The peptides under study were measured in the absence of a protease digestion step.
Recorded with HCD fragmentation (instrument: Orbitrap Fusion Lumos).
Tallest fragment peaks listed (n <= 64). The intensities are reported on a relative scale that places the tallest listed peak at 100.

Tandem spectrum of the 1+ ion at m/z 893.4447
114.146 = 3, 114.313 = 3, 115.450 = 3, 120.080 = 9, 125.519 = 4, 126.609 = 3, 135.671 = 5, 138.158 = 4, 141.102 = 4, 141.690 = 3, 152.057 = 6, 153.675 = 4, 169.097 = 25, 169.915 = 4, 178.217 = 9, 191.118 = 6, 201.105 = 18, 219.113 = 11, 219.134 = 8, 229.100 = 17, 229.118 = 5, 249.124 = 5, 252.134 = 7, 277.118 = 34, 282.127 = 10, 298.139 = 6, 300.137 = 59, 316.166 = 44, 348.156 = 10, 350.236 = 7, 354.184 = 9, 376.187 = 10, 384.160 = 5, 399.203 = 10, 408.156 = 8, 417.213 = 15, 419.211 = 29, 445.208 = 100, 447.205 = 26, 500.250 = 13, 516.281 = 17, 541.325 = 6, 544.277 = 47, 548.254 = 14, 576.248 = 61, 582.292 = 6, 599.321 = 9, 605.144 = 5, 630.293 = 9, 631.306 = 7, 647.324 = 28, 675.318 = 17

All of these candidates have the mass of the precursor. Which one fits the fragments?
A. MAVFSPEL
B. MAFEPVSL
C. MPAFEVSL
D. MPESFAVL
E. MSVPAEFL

The answer is C, MPAFEVSL.

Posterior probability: 99%
Assigned peaks: 219.134 (y2), 229.100 (b2), 300.137 (b3), 447.205 (b4), 576.248 (b5), 675.318 (b6), 201.105 (a2), 419.211 (a4), 548.254 (a5), 647.324 (a6), 316.166 (internal PAF), 348.156 (internal AFE), 376.187 (internal FEV), 445.208 (internal PAFE), 544.277 (internal PAFEV), 631.306 (internal PAFEVS), 120.080 (immonium F)